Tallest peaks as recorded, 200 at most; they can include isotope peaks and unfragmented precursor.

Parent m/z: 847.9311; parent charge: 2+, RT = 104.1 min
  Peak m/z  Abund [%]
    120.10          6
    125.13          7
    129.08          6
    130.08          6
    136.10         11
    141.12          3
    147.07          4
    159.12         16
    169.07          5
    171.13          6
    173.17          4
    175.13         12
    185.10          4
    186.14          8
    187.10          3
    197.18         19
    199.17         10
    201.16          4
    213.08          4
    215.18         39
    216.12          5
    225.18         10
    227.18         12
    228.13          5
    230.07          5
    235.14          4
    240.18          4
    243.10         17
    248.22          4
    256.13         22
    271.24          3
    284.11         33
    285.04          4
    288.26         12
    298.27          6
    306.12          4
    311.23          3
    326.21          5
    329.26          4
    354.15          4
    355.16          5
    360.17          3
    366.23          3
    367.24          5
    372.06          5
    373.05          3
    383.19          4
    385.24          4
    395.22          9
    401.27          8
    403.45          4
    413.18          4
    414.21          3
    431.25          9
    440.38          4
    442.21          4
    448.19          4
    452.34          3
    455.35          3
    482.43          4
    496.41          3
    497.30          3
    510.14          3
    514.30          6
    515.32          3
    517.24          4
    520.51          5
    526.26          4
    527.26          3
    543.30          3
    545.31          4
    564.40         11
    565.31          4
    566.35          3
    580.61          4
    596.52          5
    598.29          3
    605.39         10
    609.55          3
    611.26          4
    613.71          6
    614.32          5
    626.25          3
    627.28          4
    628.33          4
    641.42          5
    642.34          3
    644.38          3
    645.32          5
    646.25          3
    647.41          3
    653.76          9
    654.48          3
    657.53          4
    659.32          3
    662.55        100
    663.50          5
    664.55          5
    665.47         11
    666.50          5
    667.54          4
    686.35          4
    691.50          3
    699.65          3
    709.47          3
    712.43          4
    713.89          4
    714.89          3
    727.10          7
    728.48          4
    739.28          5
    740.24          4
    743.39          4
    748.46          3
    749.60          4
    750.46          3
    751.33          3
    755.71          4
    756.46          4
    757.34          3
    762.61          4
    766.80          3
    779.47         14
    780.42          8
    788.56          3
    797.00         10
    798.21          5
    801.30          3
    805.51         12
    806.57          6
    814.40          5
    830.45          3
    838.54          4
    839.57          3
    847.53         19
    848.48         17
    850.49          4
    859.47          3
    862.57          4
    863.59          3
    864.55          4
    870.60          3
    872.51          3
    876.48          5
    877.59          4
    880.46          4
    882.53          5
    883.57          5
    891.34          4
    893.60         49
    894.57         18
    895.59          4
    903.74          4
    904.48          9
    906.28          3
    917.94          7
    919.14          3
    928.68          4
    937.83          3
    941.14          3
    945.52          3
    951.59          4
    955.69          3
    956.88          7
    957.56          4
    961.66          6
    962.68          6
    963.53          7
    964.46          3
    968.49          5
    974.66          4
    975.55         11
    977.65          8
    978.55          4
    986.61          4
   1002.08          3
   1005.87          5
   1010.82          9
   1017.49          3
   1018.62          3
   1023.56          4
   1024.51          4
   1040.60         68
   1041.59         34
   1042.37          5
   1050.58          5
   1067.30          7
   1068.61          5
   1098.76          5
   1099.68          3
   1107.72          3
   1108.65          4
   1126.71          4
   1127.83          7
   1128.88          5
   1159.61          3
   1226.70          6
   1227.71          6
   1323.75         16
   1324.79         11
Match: EIEPWFNNTYILR (99%)
PTMs: none | Theoretical neutral mass: 1693.8464 Da | Matched intensity: 36% | Cleavages seen: 11 of 12 | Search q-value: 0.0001 | Residues whose order the peaks leave open: E1-I2
Peak labels: 120.10 (Imm-F), 136.10 (Imm-Y), 159.12 (Imm-W), 175.13 (y1), 215.18 (a2), 225.18 (b2-H2O), 243.10 (b2), 271.24 (y2-NH3), 288.26 (y2), 401.27 (y3), 564.40 (y4), 565.31 (y4 13C), 662.55 (y10++), 665.47 (y5), 666.50 (y5 13C), 779.47 (y6), 780.42 (y6 13C), 893.60 (y7), 894.57 (y7 13C), 1040.60 (y8), 1041.59 (y8 13C), 1226.70 (y9), 1323.75 (y10), 1324.79 (y10 13C)

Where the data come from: Proteolytic enzyme: trypsin. MS/MS on Orbitrap Fusion, fragmentation by HCD. Fragment masses are of low resolution, good to about 0.5 m/z.